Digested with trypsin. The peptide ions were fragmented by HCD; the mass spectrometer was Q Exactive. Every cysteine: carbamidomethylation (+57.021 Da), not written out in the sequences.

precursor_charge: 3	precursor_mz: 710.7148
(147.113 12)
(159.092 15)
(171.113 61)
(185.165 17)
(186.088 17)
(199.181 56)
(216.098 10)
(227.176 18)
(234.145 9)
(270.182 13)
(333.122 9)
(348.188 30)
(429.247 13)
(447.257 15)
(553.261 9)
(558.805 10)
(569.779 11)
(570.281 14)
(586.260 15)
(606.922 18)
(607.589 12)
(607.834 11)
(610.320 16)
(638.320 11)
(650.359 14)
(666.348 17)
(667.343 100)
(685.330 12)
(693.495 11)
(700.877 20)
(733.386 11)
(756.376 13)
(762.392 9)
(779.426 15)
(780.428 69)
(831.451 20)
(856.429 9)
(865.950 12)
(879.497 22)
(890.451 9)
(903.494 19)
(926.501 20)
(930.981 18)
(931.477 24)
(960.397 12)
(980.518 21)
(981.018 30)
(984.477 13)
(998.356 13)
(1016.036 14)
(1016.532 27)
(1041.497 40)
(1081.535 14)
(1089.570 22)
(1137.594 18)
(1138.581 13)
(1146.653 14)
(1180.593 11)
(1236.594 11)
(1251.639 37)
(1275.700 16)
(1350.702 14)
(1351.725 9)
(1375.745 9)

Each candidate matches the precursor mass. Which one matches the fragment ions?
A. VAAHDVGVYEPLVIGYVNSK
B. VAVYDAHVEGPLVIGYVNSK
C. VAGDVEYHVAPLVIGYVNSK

B; VAVYDAHVEGPLVIGYVNSK.

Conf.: 99%
Fragment matches: 667.34 y6 | 780.43 y7 | 171.11 b2 | 1041.50 b10 | 1251.64 b12 | 981.02 y18(2+)+i | 348.19 y3 | 1016.53 y19(2+)+i | 931.48 y17(2+)+i | 879.50 y8 | 980.52 y18(2+) | 930.98 y17(2+) | 1275.70 y12 | 610.32 y5 | 447.26 y4 | 1016.04 y19(2+) | 1350.70 b13 | 1146.65 y11 | 570.28 b11(2+)+i | 270.18 b3 | 756.38 b7 | 429.25 y4-H2O | 984.48 b9 | 147.11 y1 | 569.78 b11(2+) | 234.15 y2